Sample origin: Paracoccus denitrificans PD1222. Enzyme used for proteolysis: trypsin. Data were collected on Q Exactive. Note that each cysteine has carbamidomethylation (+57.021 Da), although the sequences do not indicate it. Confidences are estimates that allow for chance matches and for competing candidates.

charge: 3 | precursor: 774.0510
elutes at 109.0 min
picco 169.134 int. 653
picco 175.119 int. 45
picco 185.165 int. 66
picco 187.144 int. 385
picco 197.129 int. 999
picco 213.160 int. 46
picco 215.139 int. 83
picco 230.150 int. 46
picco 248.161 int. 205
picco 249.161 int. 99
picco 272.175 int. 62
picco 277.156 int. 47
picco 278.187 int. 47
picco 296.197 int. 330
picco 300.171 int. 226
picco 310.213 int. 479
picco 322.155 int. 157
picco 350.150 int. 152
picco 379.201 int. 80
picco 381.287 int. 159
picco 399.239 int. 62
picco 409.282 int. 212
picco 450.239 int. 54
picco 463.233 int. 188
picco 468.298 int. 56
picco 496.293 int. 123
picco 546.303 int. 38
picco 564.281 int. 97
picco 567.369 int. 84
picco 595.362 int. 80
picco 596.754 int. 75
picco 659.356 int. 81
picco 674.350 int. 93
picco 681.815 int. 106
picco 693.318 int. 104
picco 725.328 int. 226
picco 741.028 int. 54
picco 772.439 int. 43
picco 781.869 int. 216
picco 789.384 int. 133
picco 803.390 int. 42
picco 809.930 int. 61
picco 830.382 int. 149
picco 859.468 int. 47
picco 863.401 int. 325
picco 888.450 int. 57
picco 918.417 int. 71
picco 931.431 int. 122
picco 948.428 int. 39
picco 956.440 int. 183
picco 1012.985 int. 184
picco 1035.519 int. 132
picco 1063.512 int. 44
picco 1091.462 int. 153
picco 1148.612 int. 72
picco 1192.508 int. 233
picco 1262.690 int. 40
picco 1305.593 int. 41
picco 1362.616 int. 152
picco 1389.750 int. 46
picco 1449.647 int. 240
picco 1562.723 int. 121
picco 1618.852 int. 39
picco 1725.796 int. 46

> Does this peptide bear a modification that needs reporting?
No, none to report.

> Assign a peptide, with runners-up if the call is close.
VPVLWYLSGLTCTHENAMTK
P(correct): 99%
Alternatives: none in contention

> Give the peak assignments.
169.13	a2
185.17	int. VL-CO
187.14	int. LT-CO
197.13	b2
213.16	int. VL
215.14	int. LT
230.15	y2-H2O
248.16	y2
249.16	int. YL-CO
272.18	int. LW-CO
277.16	int. YL
278.19	b3-H2O
296.20	b3
300.17	int. LW
310.21	int. PVL
322.16	int. WY-CO
350.15	int. WY
379.20	y3
381.29	a4
399.24	int. VLW
409.28	b4
450.24	y4
463.23	int. LWY
496.29	int. PVLW
564.28	y5
567.37	a5
595.36	b5
596.75	y10++
659.36	int. PVLWY
681.82	y12++
693.32	y6
725.33	y13++
741.03	y19+++
772.44	int. PVLWYL
781.87	y14++
830.38	y7
863.40	y15++
931.43	y8
956.44	y16++
1012.99	y17++
1091.46	y9
1192.51	y10
1305.59	y11
1362.62	y12
1449.65	y13
1562.72	y14
1725.80	y15